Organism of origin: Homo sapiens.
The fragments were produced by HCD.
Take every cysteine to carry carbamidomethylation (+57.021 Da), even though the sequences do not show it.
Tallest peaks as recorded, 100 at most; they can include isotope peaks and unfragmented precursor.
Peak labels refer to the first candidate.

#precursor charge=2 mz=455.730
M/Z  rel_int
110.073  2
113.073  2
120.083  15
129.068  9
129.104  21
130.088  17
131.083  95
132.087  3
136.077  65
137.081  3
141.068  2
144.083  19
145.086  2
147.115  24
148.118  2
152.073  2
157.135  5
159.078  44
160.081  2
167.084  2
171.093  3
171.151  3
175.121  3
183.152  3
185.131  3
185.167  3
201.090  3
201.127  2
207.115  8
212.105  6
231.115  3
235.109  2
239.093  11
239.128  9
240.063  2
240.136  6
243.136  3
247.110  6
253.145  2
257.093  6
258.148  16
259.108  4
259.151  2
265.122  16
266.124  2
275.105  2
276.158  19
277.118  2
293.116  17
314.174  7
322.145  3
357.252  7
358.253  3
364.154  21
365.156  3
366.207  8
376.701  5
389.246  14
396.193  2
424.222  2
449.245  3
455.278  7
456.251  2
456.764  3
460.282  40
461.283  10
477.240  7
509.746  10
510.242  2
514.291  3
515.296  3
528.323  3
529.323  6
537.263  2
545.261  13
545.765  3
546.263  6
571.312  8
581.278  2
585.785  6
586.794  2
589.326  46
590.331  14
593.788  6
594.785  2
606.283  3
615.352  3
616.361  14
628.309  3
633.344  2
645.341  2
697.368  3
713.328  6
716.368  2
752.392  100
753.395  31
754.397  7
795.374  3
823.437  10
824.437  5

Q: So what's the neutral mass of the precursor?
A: Subtract 1.00728 from the m/z and multiply the result by 2: 909.445 Da.

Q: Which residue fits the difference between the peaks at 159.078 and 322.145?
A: The interval measures 163.067 and matches tyrosine (Y), residue mass 163.063.

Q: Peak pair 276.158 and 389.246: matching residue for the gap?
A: Between the peaks lies a gap of 113.088, matching leucine or isoleucine (L/I), for which the residue mass is 113.084.

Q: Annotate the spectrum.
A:
* 147.115 = y1
* 276.158 = y2
* 389.246 = y3
* 460.282 = y4
* 589.326 = y5
* 752.392 = y6
* 376.701 = y6²⁺
* 823.437 = y7
* 159.078 = b2
* 322.145 = b3
* 129.104 = y1-H2O
* 130.088 = y1-NH3
* 258.148 = y2-H2O
* 571.312 = y5-H2O
* 141.068 = b2-H2O
* 131.083 = a2
* 157.135 = internal-AL-CO
* 185.131 = internal-AL
* 201.090 = internal-EA
* 207.115 = internal-AY-CO
* 235.109 = internal-AY
* 243.136 = internal-LE
* 265.122 = internal-YE-CO
* 275.105 = internal-YE-H2O
* 293.116 = internal-YE
* 314.174 = internal-EAL
* 364.154 = internal-AYE
* 477.240 = internal-YEAL
* 136.077 = imm. Y
* 132.087 = a2+i
* 137.081 = imm. Y+i
* 148.118 = y1+i
* 160.081 = b2+i
* 259.151 = y2-H2O+i
* 266.124 = internal-YE-CO+i
* 365.156 = internal-AYE+i
* 461.283 = y4+i
* 590.331 = y5+i
* 753.395 = y6+i
* 754.397 = y6+2i
* 824.437 = y7+i

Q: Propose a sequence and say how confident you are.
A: {"SAYEALEK": 0.90}

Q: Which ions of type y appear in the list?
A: y1, y2, y3, y4, y5, y6 and y7.

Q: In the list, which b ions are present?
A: b2 and b3.

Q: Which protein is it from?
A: Mitochondrial import receptor subunit TOM34 (TOMM34, Q15785), residues 93 to 100.

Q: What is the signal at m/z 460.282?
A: The peak at m/z 460.282 comes from y4, that is, the last 4 residues (ALEK), charge 1+.